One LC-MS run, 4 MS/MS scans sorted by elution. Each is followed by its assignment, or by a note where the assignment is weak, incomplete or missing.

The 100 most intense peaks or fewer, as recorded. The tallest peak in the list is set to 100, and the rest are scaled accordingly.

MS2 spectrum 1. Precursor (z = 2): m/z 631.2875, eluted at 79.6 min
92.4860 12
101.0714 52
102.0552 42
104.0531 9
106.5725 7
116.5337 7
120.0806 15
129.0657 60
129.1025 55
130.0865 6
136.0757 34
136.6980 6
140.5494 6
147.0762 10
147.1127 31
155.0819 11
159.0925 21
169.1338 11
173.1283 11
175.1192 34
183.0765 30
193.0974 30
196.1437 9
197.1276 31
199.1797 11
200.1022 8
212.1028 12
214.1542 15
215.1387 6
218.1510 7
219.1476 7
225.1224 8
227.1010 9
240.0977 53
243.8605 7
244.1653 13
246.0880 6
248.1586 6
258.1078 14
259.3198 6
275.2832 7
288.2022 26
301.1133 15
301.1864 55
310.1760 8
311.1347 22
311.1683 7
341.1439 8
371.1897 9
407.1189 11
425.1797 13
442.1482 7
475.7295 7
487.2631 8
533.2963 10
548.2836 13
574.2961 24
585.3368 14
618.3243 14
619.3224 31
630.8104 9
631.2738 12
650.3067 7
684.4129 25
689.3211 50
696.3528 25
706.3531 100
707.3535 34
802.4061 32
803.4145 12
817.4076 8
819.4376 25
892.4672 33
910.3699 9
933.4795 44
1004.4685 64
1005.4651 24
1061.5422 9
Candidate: EQN(deam)SLDSWGPK, high, 99%
Formula: C54H80N14O21 | Matched intensity: 36%
Annotation: 101.0714 -> imm(Q); 102.0552 -> a(1); 129.1025 -> y(1)-H2O; 130.0865 -> y(1)-NH3; 147.1127 -> y(1); 159.0925 -> imm(W); 240.0977 -> b(2)-H2O; 244.1653 -> y(2); 258.1078 -> b(2); 301.1864 -> y(3); 487.2631 -> y(4); 574.2961 -> y(5); 689.3211 -> y(6); 802.4061 -> y(7); 803.4145 -> y(7) M+1; 1004.4685 -> y(9); 1005.4651 -> y(9) M+1

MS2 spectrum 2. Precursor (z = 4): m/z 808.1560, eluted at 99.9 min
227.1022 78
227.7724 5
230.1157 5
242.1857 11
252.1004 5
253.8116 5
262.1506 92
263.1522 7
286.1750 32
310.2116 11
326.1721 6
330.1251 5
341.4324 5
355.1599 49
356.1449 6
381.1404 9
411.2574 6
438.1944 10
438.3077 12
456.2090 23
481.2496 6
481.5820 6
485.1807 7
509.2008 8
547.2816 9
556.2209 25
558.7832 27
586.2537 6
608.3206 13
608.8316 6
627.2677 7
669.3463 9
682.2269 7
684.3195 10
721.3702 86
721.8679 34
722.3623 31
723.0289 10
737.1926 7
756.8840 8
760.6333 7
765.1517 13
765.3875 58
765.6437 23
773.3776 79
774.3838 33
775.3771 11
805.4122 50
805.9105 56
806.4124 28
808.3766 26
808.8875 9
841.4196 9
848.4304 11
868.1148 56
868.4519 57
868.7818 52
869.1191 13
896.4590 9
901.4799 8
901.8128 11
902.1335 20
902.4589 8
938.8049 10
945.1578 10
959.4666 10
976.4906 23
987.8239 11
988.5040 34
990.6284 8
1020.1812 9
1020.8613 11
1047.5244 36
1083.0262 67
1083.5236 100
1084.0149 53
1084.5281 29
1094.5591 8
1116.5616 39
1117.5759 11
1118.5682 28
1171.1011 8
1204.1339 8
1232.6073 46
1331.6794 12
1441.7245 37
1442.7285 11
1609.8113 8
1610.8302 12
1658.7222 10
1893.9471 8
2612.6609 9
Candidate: GNPEQTPVLKPEEEAPAPEVGASKPEGIDSR picked at isotope +1, fairly high, 90%
Formula: C138H222N38O51 | Matched intensity: 63%
Annotation: 227.1022 -> int PE; 242.1857 -> int LK; 252.1004 -> b(3)-NH3; 262.1506 -> y(2); 263.1522 -> y(2) M+1; 310.2116 -> int PVL; 326.1721 -> int PEV; 355.1599 -> int PEQ; 356.1449 -> int PEE; 381.1404 -> b(4)-NH3; 411.2574 -> int TPVL; 438.3077 -> int PVLK; 456.2090 -> int PEQT; 481.2496 -> y(14)+++; 481.5820 -> y(14)+++ M+1; 509.2008 -> b(5)-NH3; 547.2816 -> y(5); 556.2209 -> int PEEEA; 558.7832 -> y(11)++; 608.3206 -> y(12)++; 627.2677 -> b(6); 721.3702 -> y(14)++; 721.8679 -> y(14)++ M+1; 756.8840 -> y(15)++; 773.3776 -> y(7); 774.3838 -> y(7) M+1; 805.4122 -> y(16)++; 805.9105 -> y(16)++ M+1; 806.4124 -> y(16)++ M+2; 868.1148 -> y(25)+++; 868.4519 -> y(25)+++ M+1; 868.7818 -> y(25)+++ M+2; 869.1191 -> y(25)+++ M+3; 901.4799 -> y(8); 988.5040 -> y(9); 1083.0262 -> y(21)++; 1083.5236 -> y(21)++ M+1; 1116.5616 -> y(11); 1441.7245 -> y(14); 1442.7285 -> y(14) M+1; 1609.8113 -> y(16)

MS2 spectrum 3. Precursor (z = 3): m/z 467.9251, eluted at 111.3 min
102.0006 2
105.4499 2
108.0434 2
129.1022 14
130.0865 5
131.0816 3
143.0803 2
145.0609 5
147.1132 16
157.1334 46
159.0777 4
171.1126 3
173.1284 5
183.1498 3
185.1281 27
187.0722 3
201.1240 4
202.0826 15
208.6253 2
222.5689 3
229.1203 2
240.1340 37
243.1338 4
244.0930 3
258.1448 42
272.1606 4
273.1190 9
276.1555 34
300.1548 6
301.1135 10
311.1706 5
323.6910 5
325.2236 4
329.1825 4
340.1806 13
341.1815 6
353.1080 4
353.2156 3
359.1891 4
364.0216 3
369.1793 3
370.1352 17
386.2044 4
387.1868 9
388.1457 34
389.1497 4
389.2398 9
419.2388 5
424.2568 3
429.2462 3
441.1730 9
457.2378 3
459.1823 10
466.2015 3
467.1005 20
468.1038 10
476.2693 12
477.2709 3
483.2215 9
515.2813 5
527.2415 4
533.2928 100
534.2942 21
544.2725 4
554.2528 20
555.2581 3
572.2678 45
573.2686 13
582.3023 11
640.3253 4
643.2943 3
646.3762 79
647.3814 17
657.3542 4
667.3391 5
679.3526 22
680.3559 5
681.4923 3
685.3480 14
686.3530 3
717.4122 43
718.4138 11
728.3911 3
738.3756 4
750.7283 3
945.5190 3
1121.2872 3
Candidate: LASGGADLALGSIEK, high, 99%
Formula: C60H104N16O22 | Matched intensity: 72%
Annotation: 129.1022 -> y(1)-H2O; 130.0865 -> y(1)-NH3; 131.0816 -> int AS-CO; 145.0609 -> int SG; 147.1132 -> y(1); 157.1334 -> a(2); 159.0777 -> int AS; 171.1126 -> int LG; 173.1284 -> int SI-CO; 185.1281 -> b(2); 187.0722 -> int AD; 201.1240 -> int SI; 202.0826 -> int SGG; 229.1203 -> int DL; 243.1338 -> int IE; 244.0930 -> int GAD; 258.1448 -> y(2)-H2O; 272.1606 -> b(3); 273.1190 -> int ASGG; 276.1555 -> y(2); 300.1548 -> int ADL; 301.1135 -> int GGAD; 311.1706 -> b(4)-H2O; 323.6910 -> y(6)++; 329.1825 -> b(4); 386.2044 -> b(5); 387.1868 -> int GSIE; 389.2398 -> y(3); 429.2462 -> a(6); 457.2378 -> b(6); 476.2693 -> y(4); 477.2709 -> y(4) M+1; 515.2813 -> y(5)-H2O; 533.2928 -> y(5); 534.2942 -> y(5) M+1; 544.2725 -> a(7); 554.2528 -> b(7)-H2O; 555.2581 -> b(7)-H2O M+1; 572.2678 -> b(7); 573.2686 -> b(7) M+1; 646.3762 -> y(6); 647.3814 -> y(6) M+1; 657.3542 -> a(8); 667.3391 -> b(8)-H2O; 685.3480 -> b(8); 686.3530 -> b(8) M+1; 717.4122 -> y(7); 718.4138 -> y(7) M+1; 738.3756 -> b(9)-H2O; 945.5190 -> y(9)

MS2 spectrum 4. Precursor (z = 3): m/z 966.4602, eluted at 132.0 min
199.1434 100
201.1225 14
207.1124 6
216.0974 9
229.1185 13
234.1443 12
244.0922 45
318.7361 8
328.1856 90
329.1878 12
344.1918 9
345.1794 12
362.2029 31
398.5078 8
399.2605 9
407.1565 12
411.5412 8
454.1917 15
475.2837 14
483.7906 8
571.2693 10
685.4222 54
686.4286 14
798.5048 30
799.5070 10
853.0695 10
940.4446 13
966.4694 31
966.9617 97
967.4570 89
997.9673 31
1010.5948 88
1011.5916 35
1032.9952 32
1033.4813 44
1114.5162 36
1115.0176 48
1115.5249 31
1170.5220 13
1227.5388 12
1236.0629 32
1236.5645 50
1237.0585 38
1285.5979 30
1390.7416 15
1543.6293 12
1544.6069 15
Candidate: VVEVN(deam)QYANEC(cam)AEENHPDLPLIQSK, low, 50%; VVEVNQYAN(deam)EC(cam)AEENHPDLPLIQSK, very low, 25%; VVEVNQ(deam)YANEC(cam)AEENHPDLPLIQSK, very low, 20%
Same sequence; the site is what is uncertain.
Annotation (first sequence): 199.1434 -> b(2); 201.1225 -> int VE-CO; 216.0974 -> int QS; 229.1185 -> int VE; 234.1443 -> y(2); 244.0922 -> int N(deam)Q; 328.1856 -> b(3); 329.1878 -> b(3) M+1; 344.1918 -> y(3)-H2O; 345.1794 -> y(3)-NH3; 362.2029 -> y(3); 407.1565 -> int N(deam)QY; 475.2837 -> y(4); 685.4222 -> y(6); 686.4286 -> y(6) M+1; 798.5048 -> y(7); 799.5070 -> y(7) M+1; 940.4446 -> y(16)++; 1010.5948 -> y(9); 1011.5916 -> y(9) M+1; 1032.9952 -> y(18)++; 1114.5162 -> y(19)++; 1115.0176 -> y(19)++ M+1; 1115.5249 -> y(19)++ M+2; 1227.5388 -> y(21)-NH3++; 1236.0629 -> y(21)++; 1236.5645 -> y(21)++ M+1; 1237.0585 -> y(21)++ M+2; 1285.5979 -> y(22)++; 1390.7416 -> y(12)

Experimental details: The sample analysed here came from Homo sapiens. Conditions of this sample: material: omental adipose tissue; method: label-free, Q Exactive. Proteins were digested with trypsin. Dissociation method: HCD.